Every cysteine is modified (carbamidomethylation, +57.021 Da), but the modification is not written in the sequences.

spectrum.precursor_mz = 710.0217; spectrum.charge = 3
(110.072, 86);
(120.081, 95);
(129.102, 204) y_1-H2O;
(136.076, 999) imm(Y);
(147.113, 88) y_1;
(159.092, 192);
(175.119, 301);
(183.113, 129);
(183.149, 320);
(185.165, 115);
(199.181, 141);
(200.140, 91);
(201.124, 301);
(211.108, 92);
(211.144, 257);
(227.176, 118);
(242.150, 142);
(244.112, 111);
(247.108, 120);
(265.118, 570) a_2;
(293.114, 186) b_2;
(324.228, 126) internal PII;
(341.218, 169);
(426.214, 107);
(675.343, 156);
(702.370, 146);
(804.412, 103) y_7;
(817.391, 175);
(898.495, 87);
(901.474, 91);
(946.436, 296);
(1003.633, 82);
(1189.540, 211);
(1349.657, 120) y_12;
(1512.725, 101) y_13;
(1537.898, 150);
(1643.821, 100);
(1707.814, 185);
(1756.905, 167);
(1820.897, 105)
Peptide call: EYPIIYPDGYLEAEAEKK (90%)
Modifications: none
Molecular formula: C99H146N20O32
Theoretical neutral mass: 2127.0412 Da
Error: +1.0 ppm
Bond coverage: 5 of 17
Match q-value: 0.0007
Neutral mass: 2127.043 Da
Order not shown by the fragments: E1-Y2, P3-I5, P7-L11, E12-K17

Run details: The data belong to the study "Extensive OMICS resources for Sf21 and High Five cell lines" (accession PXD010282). Species in the dataset: Spodoptera frugiperda and Trichoplusia ni. Experimental condition: strain: Sf21; material: cells; extract: tryptic peptides, high pH reversed-phase prefractionated; method: MaxQuant Andromeda peak list, HCD FTMS. The digesting enzyme was trypsin. Processing: isotope clusters collapsed and converted to charge 1; other peaks left as measured.